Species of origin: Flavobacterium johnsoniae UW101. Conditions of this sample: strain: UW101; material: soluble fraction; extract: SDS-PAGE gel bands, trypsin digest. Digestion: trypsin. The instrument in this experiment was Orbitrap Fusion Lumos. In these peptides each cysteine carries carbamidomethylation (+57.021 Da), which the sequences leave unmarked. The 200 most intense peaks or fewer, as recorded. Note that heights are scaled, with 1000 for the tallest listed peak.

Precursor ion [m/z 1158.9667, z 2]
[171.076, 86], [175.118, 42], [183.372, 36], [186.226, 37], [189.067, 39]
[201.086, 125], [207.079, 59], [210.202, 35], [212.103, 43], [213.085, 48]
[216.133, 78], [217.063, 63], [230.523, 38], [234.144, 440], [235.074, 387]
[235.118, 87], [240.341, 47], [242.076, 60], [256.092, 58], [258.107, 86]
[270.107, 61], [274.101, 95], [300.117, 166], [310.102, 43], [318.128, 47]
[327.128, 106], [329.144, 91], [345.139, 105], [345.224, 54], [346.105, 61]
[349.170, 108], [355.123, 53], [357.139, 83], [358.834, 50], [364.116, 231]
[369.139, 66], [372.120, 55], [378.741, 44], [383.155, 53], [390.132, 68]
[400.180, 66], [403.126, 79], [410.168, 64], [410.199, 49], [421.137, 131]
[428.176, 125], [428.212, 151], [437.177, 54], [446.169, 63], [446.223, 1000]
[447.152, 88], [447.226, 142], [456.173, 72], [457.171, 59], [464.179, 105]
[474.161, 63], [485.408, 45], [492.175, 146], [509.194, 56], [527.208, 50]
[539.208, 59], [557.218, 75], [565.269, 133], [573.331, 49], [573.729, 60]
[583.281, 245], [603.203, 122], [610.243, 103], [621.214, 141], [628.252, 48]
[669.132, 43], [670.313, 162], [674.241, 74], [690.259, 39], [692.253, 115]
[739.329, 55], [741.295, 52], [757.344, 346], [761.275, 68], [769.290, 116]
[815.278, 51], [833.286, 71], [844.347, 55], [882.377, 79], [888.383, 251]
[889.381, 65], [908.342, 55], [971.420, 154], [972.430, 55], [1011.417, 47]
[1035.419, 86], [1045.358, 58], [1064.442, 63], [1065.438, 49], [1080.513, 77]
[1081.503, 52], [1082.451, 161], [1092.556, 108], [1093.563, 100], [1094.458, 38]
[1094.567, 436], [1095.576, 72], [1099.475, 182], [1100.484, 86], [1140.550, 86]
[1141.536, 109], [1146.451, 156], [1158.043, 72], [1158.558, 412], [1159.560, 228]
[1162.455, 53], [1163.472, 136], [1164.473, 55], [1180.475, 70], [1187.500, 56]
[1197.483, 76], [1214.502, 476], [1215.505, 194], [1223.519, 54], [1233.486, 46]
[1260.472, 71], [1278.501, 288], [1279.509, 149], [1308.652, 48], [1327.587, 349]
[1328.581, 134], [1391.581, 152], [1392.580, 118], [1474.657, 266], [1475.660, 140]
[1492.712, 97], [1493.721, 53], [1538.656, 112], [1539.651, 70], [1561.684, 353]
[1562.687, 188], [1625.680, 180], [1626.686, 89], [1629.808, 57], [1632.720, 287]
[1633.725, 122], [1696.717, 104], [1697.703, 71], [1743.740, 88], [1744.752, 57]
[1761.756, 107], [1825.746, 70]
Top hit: M[Oxidation]SEGAEASFIDQM[Oxidation]MSSHPDSK
Est. probability: 95%
Lower-ranked matches: none in contention
Modifications: oxidation on M1 and oxidation on M13
Chemical formula: C93H145N25O38S3
Calculated monoisotopic mass: 2315.9344 Da
Error: -6.7 ppm
Intensity explained: 67%
Bond coverage: 18 of 20
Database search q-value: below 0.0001
From protein: Peptidase subfamily M48-like protein (Fjoh_0225, A5FNF7)
Residues the ladder does not order: M1-S2, S20-K21
Explained peaks: 171.076 b2-CH4SO, 201.086 int. AE, 207.079 a2, 213.085 int. PD, 216.133 y2-H2O, 217.063 b2-H2O, 234.144 y2, 235.074 b2, 235.118 int. HP, 256.092 int. SEG-H2O, 258.107 int. EGA, 274.101 int. SEG, 300.117 b3-CH4SO, 329.144 int. GAEA, 345.139 int. SEGA, 346.105 b3-H2O, 349.170 y3, 357.139 b4-CH4SO, 364.116 b3, 403.126 b4-H2O, 421.137 b4, 428.176 b5-CH4SO, 428.212 y4-H2O, 437.177 int. SHPD, 446.223 y4, 447.226 y4 M+1, 464.179 a5, 474.161 b5-H2O, 492.175 b5, 557.218 b6-CH4SO, 565.269 y5-H2O, 573.729 y10-NH3²⁺, 583.281 y5, 603.203 b6-H2O, 621.214 b6, 628.252 b7-CH4SO, 670.313 y6, 674.241 b7-H2O, 692.253 b7, 739.329 y7-H2O, 757.344 y7, 761.275 b8-H2O, 888.383 y8, 889.381 y8 M+1, 908.342 b9-H2O, 971.420 y9-CH4SO, 972.430 y9-CH4SO M+1, 1035.419 y9, 1099.475 y10-CH4SO, 1100.484 y10-CH4SO M+1, 1146.451 y10-NH3, 1163.472 y10, 1164.473 y10 M+1, 1214.502 y11-CH4SO, 1215.505 y11-CH4SO M+1, 1278.501 y11, 1279.509 y11 M+1, 1327.587 y12-CH4SO, 1328.581 y12-CH4SO M+1, 1391.581 y12, 1392.580 y12 M+1, 1474.657 y13-CH4SO, 1475.660 y13-CH4SO M+1, 1538.656 y13, 1539.651 y13 M+1, 1561.684 y14-CH4SO, 1562.687 y14-CH4SO M+1, 1625.680 y14, 1626.686 y14 M+1, 1632.720 y15-CH4SO, 1633.725 y15-CH4SO M+1, 1696.717 y15, 1761.756 y16-CH4SO